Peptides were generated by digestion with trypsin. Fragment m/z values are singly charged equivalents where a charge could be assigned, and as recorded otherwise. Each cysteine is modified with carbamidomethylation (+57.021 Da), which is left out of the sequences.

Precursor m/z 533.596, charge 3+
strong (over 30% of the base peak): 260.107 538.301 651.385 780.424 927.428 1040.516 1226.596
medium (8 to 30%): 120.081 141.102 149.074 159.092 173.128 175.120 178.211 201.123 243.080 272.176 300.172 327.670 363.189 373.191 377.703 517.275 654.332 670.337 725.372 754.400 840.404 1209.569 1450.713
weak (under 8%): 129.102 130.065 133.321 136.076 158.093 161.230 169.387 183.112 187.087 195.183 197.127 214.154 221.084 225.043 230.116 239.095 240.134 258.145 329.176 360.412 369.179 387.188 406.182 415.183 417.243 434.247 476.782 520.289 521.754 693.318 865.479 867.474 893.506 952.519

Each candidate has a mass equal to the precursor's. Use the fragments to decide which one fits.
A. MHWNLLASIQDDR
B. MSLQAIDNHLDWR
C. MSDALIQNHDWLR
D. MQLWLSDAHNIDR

MQLWLSDAHNIDR (D).

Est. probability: 99%
Annotated peaks:
* 927.428 = y8
* 1040.516 = y9
* 260.107 = b2
* 1226.596 = y10
* 272.176 = internal-LW-CO
* 1450.713 = y12-NH3
* 300.172 = internal-LW
* 1209.569 = y10-NH3
* 175.120 = y1
* 670.337 = y11++
* 725.372 = y6
* 159.092 = Imm-W
* 840.404 = y7
* 201.123 = internal-LS
* 243.080 = b2-NH3
* 654.332 = y5
* 363.189 = y6++
* 517.275 = y4
* 373.191 = b3
* 173.128 = internal-LS-CO
* 327.670 = y5++
* 387.188 = internal-LSDA
* 183.112 = internal-LS-H2O
* 158.093 = y1-NH3